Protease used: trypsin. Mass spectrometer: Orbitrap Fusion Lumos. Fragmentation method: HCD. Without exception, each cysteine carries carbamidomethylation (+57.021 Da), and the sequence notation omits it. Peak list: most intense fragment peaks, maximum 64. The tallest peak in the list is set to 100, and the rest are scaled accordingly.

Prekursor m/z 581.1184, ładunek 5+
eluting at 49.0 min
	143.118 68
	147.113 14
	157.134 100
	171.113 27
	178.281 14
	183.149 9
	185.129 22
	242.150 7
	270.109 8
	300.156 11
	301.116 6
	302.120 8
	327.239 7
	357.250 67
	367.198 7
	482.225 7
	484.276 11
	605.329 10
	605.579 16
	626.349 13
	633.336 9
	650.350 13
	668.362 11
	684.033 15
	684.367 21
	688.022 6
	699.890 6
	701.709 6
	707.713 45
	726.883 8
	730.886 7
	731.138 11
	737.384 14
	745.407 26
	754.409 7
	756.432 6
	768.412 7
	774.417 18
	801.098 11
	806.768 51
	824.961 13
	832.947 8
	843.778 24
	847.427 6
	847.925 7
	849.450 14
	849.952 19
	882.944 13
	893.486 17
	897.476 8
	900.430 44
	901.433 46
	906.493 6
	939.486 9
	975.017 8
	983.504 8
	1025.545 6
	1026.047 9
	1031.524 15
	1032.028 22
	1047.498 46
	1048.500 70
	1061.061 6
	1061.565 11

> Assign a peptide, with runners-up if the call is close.
AIGIEPSLATYHHIIRLFDQPGDPLK
ID confidence: 0.99

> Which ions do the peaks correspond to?
143.118 (IG-CO internal); 147.113 (y1); 157.134 (a2); 171.113 (IG internal); 185.129 (b2); 242.150 (b3); 270.109 (PGD internal); 300.156 (GIE internal); 357.250 (y3); 484.276 (b5); 626.349 (y6); 650.350 (y16(3+)); 668.362 (b7); 684.033 (y17(3+)); 684.367 (y17(3+) iso1); 699.890 (y12(2+)); 707.713 (y18(3+)); 737.384 (y7-NH3); 745.407 (y19(3+)); 754.409 (y7); 756.432 (y13(2+)); 774.417 (y20(3+)); 806.768 (y21(3+)); 824.961 (y14(2+)); 893.486 (y15(2+)); 975.017 (y16(2+)); 1025.545 (y17(2+)); 1026.047 (y17(2+) iso1); 1061.061 (y18(2+)); 1061.565 (y18(2+) iso1)

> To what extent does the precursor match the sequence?
That is an error of +0.3 ppm, since the calculated m/z is 581.1182.

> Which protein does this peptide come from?
Small ribosomal subunit protein mS39 (PTCD3, Q96EY7, Homo sapiens), residues 362 to 387.

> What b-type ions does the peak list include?
b2, b3, b5 and b7.